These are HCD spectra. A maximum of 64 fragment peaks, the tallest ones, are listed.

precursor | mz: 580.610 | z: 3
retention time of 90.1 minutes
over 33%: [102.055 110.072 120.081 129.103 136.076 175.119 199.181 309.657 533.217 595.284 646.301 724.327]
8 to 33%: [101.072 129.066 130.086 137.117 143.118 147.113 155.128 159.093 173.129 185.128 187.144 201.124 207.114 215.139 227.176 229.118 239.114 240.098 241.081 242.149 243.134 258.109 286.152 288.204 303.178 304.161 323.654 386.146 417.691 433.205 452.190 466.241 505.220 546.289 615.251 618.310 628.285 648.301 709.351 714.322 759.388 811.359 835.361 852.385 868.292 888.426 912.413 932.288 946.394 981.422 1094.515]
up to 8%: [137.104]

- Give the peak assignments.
  101.072: Imm-Q; 102.055: Imm-E; 110.072: Imm-H; 120.081: Imm-F; 136.076: Imm-Y; 175.119: y(1); 199.181: IL-CO internal; 215.139: LE-CO internal; 227.176: IL internal; 239.114: b(2); 243.134: LE internal; 258.109: b(4)-H2O 2+; 286.152: y(2)-NH3; 303.178: y(2); 323.654: b(5) 2+; 386.146: b(3); 417.691: y(6)-H2O 2+; 466.241: y(3); 505.220: a(4); 533.217: b(4); 595.284: y(4); 618.310: a(5); 628.285: b(5)-H2O; 646.301: b(5); 724.327: y(5); 759.388: b(6); 835.361: y(6)-NH3; 852.385: y(6); 888.426: b(7); 981.422: y(7); 1094.515: y(8)

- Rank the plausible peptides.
  HTM(+15.99)FILEQEEYQR (90%)

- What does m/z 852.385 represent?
  m/z 852.385 is labelled y(6), which refers to the last 6 residues (QEEYQR), charge 1+.

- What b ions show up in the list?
  b2, b3, b4, b5, b6 and b7.